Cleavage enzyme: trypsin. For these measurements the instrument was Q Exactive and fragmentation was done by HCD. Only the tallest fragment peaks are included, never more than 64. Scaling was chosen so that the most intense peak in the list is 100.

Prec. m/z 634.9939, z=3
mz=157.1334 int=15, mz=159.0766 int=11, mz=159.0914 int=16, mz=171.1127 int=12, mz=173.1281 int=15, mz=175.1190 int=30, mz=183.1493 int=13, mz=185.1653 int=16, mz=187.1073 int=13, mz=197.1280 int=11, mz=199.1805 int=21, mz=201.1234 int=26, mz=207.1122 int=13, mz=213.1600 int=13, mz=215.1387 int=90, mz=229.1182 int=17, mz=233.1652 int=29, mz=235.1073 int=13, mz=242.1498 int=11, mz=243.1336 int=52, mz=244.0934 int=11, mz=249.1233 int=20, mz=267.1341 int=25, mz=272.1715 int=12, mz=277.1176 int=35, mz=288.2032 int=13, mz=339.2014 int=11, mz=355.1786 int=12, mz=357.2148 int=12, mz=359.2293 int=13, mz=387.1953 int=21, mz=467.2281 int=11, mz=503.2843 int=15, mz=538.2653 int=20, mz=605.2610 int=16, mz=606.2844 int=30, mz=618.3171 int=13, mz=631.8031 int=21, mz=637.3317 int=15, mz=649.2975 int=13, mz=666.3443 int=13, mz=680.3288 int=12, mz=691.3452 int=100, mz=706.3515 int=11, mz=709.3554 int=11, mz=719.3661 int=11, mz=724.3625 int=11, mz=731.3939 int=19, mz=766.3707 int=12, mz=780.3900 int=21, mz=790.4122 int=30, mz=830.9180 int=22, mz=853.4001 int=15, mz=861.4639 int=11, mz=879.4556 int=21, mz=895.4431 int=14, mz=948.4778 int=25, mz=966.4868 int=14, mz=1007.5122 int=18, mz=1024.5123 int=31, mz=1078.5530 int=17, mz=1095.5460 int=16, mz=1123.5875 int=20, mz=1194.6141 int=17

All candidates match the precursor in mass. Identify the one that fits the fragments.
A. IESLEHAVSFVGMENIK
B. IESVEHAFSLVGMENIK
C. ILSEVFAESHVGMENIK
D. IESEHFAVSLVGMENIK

Candidate A. A count of matched b and y ions gives 15 for A, 7 for B, 4 for C and 6 for D.

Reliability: 0.99
Assigned peaks: 503.2843 is y4 | 691.3452 is y6 | 790.4122 is y7 | 1024.5123 is y9 | 1123.5875 is y10 | 1194.6141 is y11 | 666.3443 is y12++ | 830.9180 is y15++ | 895.4431 is y16++ | 243.1336 is b2 | 709.3554 is b6 | 355.1786 is b6++ | 780.3900 is b7 | 879.4556 is b8 | 966.4868 is b9 | 357.2148 is y3-NH3 | 387.1953 is y7-NH3++ | 948.4778 is b9-H2O | 1095.5460 is b10-H2O | 215.1387 is a2 | 171.1127 is internal AV | 173.1281 is internal SL-CO | 187.1073 is internal VS | 201.1234 is internal SL | 207.1122 is internal SF-CO | 235.1073 is internal SF | 244.0934 is internal EN | 467.2281 is internal SLEH